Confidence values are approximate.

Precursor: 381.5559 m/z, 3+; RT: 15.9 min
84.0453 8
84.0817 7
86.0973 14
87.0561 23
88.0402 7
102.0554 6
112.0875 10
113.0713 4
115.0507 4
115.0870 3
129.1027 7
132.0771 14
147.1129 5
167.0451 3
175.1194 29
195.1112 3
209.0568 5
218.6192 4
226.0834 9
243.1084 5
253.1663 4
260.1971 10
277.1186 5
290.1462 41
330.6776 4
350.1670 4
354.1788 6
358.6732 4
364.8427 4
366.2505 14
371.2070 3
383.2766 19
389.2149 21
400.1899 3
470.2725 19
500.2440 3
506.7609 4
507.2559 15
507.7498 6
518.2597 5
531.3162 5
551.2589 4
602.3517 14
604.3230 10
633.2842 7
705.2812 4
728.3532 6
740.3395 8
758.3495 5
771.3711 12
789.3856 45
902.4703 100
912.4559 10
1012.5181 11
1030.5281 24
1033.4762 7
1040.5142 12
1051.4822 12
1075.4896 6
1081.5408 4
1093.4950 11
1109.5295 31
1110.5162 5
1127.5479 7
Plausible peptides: {"KAGNVAADGVIK": "90%"}
Error: +0.3 ppm
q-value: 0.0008
Residues the ladder does not order: K1-N4, D8-V10
Matched peaks: 147.1129 (y1 +K), 260.1971 (y2 +I), 531.3162 (y5 +DGV), 602.3517 (y6 +A), 371.2070 (b4), 470.2725 (b5 +V), 129.1027 (y1-H2O), 354.1788 (b4-NH3), 84.0817 (immonium K-NH3), 86.0973 (immonium L/I), 87.0561 (immonium N), 88.0402 (immonium D)

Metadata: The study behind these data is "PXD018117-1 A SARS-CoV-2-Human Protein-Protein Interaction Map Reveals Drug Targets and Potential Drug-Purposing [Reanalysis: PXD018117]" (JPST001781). Proteins were proteolysed with trypsin. The mass spectrometer used for acquisition was Q Exactive Plus.